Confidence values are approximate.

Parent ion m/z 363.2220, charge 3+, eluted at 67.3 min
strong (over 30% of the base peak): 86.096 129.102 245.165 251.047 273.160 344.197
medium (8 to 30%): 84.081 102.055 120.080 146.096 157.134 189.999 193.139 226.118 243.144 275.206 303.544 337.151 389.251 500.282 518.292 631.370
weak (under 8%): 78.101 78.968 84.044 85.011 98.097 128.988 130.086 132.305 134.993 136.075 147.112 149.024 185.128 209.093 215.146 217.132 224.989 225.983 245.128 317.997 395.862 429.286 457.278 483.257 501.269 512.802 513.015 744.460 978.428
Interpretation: (+26.02)-VFAILENKK (strong, 90%)
Backbone bonds with an ion: 7 of 8 | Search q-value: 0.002 | Protein match: Tenascin (TNC, P24821) | Precursor neutral mass: 1086.644 Da
Identified fragments: 84.044 immonium E-H2O; 84.081 immonium K-NH3; 86.096 immonium L/I; 98.097 a1+; 102.055 immonium E; 120.080 immonium F; 129.102 y1-H2O+; 130.086 y1-NH3+; 147.112 y1+; 157.134 int. AI-CO; 185.128 int. AI; 243.144 int. NK; 245.165 a2+; 273.160 b2+; 275.206 y2+; 344.197 b3+; 389.251 y3+; 429.286 a4+; 457.278 b4+; 500.282 y4-H2O+; 501.269 y4-NH3+; 518.292 y4+; 631.370 y5+; 744.460 y6+

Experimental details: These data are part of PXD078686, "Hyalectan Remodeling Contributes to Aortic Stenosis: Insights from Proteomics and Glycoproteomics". The sample was obtained from Homo sapiens. Human aortic valve leaflets from heart transplant donors (controls) and from patients with calcific aortic valve disease, the latter split into noncalcified and calcified regions, were profiled by extracellular matrix proteomics to study hyalectan remodelling. This dataset holds the guanidine hydrochloride (core matrisome) extracts. Sample details: material: aortic valve leaflet; extract: 4 M guanidine hydrochloride extract (core matrisome), deglycosylated. Proteins were digested with trypsin. Fragment spectra were generated by HCD and measured on Q Exactive HF.